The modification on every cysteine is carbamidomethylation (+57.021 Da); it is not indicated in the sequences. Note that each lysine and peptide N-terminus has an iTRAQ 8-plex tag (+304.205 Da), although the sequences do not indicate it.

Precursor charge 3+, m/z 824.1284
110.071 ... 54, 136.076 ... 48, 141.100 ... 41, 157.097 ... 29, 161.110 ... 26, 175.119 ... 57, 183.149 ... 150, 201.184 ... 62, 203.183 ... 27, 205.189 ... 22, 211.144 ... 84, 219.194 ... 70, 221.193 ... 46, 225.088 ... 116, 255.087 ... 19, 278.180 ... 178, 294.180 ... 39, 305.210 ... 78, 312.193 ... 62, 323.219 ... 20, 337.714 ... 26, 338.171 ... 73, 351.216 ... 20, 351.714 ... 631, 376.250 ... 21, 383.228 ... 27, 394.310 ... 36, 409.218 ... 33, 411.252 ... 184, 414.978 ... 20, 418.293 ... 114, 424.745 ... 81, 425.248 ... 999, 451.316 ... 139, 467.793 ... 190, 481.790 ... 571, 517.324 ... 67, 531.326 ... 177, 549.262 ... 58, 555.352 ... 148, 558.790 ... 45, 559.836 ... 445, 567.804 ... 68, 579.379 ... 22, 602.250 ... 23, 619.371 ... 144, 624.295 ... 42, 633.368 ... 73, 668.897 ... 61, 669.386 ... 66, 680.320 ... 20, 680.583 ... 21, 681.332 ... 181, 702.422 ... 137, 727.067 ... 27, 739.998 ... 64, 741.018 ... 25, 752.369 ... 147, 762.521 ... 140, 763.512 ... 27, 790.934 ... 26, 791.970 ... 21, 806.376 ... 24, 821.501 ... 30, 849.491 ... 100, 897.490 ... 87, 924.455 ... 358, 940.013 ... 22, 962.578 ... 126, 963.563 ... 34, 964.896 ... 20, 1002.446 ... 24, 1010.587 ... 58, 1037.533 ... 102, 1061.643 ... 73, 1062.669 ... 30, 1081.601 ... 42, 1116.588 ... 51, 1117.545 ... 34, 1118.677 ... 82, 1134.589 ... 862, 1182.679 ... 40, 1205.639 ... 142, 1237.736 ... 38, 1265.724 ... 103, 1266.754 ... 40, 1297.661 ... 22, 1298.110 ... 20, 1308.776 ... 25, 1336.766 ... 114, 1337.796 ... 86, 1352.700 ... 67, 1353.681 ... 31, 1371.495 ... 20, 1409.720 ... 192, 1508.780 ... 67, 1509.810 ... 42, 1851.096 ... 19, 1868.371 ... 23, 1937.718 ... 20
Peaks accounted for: {"immonium H": 110.071, "internal VG": 157.097, "y1": 175.119, "internal PL-CO": 183.149, "internal PL": 211.144, "b2²⁺": 278.180, "internal PLT-H2O": 294.180, "intact tag": 305.210, "internal PLT": 312.193, "b3²⁺": 351.714, "internal APLT": 383.228, "y3": 409.218, "b1": 418.293, "b4²⁺": 425.248, "b5²⁺": 481.790, "b6²⁺": 531.326, "b2": 555.352, "y11-H2O²⁺": 558.790, "b7²⁺": 559.836, "y11²⁺": 567.804, "b8²⁺": 633.368, "b9²⁺": 668.897, "y6": 681.332, "b3": 702.422, "y7": 752.369, "y8-NH3": 806.376, "a4": 821.501, "b4": 849.491, "y9": 924.455, "b5": 962.578, "y10": 1037.533, "b6": 1061.643, "y11-H2O": 1116.588, "y11-NH3": 1117.545, "b7": 1118.677, "y11": 1134.589, "y12": 1205.639, "a8": 1237.736, "b8": 1265.724, "a9": 1308.776, "b9": 1336.766, "y13": 1352.700, "y14": 1409.720, "y15": 1508.780}
Potential peptides:
- LHFFLVGFAPLTAAGSQSFR, 99%
Modifications: only the fixed ones; Monoisotopic mass: 2469.3476 Da; Matched intensity: 72%; Bonds covered: 15 of 19; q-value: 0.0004

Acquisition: The specimen is from Phaeodactylum tricornutum. Conditions of this sample: material: cells. Digested with trypsin. Mass spectrometer used: LTQ Orbitrap Velos.